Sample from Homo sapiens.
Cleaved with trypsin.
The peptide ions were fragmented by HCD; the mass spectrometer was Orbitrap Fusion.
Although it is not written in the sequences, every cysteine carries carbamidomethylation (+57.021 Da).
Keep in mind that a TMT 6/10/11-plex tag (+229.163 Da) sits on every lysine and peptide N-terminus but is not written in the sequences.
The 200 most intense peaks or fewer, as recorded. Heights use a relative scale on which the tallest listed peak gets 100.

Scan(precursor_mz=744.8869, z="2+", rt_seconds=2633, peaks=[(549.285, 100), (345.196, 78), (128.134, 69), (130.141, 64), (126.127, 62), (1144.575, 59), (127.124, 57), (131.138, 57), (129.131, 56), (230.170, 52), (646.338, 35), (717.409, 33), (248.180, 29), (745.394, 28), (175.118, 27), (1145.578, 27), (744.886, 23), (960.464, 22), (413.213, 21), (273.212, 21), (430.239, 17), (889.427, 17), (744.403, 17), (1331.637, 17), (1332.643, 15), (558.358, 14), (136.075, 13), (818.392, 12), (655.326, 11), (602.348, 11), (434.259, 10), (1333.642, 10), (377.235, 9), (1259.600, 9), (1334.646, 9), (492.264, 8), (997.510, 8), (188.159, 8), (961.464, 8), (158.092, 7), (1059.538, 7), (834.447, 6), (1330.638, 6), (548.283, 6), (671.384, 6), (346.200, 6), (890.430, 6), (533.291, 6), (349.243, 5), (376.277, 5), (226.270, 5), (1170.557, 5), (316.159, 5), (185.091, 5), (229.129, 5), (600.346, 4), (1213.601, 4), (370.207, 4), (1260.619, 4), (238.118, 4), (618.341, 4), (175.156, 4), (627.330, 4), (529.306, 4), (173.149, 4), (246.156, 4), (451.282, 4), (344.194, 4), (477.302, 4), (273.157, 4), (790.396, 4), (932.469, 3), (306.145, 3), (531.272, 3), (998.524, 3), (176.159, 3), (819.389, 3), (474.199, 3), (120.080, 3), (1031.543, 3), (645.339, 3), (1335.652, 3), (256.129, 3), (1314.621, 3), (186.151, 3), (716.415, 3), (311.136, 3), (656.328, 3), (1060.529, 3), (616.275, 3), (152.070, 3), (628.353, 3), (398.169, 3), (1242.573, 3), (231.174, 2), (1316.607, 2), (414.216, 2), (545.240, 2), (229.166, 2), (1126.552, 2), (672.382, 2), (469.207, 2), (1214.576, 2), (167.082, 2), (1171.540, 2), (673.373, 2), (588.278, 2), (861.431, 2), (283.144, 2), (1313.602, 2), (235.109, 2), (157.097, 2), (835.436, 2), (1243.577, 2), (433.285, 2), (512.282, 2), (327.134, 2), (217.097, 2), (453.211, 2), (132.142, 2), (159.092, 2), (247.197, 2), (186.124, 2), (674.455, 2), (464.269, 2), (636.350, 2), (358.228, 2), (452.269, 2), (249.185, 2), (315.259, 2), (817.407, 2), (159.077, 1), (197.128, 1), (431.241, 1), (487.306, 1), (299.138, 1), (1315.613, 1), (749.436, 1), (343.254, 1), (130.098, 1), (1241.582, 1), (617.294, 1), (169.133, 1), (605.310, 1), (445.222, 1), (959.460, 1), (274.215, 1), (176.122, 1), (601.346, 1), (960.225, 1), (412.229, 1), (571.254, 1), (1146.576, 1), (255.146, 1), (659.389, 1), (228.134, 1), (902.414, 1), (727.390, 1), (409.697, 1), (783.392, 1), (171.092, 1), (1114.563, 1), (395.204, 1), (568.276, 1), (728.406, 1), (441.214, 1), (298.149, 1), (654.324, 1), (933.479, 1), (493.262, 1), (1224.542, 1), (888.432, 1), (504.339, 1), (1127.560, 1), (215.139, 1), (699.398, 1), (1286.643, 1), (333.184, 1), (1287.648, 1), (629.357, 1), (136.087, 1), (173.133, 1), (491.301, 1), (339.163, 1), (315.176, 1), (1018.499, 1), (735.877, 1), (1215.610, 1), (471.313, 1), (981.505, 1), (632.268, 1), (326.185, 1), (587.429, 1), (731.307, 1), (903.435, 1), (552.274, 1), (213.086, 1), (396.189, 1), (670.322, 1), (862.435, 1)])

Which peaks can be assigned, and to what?
120.080 immonium F, 126.127 reporter, 127.124 reporter, 128.134 reporter, 129.131 reporter, 130.141 reporter, 131.138 reporter, 132.142 reporter 13C, 136.075 immonium Y, 158.092 y1-NH3+, 175.118 y1+, 176.122 y1+ 13C, 229.129 y2-NH3+, 230.170 cleaved tag, 231.174 cleaved tag 13C, 238.118 PSA-H2O internal, 246.156 y2+, 256.129 PSA internal, 306.145 YAA internal, 315.176 y3-H2O+, 316.159 y3-NH3+, 333.184 y3+, 345.196 b1+, 346.200 b1+ 13C, 398.169 YYA internal, 412.229 y4-H2O+, 413.213 y4-NH3+, 414.216 y4-NH3+ 13C, 430.239 y4+, 431.241 y4+ 13C, 464.269 a2+, 469.207 YYAA internal, 474.199 FYY internal, 492.264 b2+, 512.282 y5-NH3+, 529.306 y5+, 545.240 FYYA internal, 600.346 y6+, 601.346 y6+ 13C, 627.330 a3+, 655.326 b3+, 656.328 b3+ 13C, 671.384 y7+, 672.382 y7+ 13C, 735.877 p-H2O++, 744.886 p++, 745.394 p++ 13C, 790.396 a4+, 818.392 b4+, 819.389 b4+ 13C, 834.447 y8+, 861.431 a5+, 862.435 a5+ 13C, 889.427 b5+, 890.430 b5+ 13C, 932.469 a6+, 933.479 a6+ 13C, 960.464 b6+, 961.464 b6+ 13C, 997.510 y9+, 1031.543 a7+, 1059.538 b7+, 1144.575 y10+, 1145.578 y10+ 13C, 1146.576 y10+ 13C2

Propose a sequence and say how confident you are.
  N(deam)FYYAAVPSAR, probability 0.99